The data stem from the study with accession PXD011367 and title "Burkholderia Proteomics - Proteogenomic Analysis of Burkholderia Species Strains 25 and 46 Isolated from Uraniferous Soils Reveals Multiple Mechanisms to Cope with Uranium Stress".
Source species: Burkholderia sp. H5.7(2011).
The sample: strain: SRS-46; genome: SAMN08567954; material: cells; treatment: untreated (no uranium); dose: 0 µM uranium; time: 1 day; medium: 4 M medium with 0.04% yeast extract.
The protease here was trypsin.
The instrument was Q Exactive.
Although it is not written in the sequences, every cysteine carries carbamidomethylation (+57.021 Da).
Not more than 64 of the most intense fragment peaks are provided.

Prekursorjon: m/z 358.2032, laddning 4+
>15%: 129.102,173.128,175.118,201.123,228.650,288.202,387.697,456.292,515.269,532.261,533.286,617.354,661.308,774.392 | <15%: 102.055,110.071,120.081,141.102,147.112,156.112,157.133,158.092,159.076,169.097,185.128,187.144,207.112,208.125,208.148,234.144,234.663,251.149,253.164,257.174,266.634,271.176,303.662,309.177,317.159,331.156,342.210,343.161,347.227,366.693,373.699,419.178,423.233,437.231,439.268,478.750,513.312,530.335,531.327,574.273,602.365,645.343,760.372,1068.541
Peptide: ISGHHLEVTPAIR
ID confidence: 0.99
Monoisotopic mass: 1428.7837 Da; Precursor mass error: -0.0 ppm; Backbone bonds with an ion: 8 of 12; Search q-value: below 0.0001
What each peak is: 175.12 (y1+), 288.20 (y2+), 456.29 (y4+), 228.65 (y4++), 201.12 (b2+), 532.26 (b5+), 266.63 (b5++), 645.34 (b6+), 774.39 (b7+), 387.70 (b7++), 437.23 (b8++), 158.09 (y1-NH3+), 271.18 (y2-NH3+), 342.21 (y3-NH3+), 439.27 (y4-NH3+), 478.75 (b9-H2O++), 173.13 (a2+), 617.35 (a6+), 141.10 (int. PA-CO), 157.13 (int. AI-CO), 169.10 (int. PA), 185.13 (int. AI), 251.15 (int. HL), 419.18 (int. SGHH), 102.06 (E immonium), 110.07 (H immonium)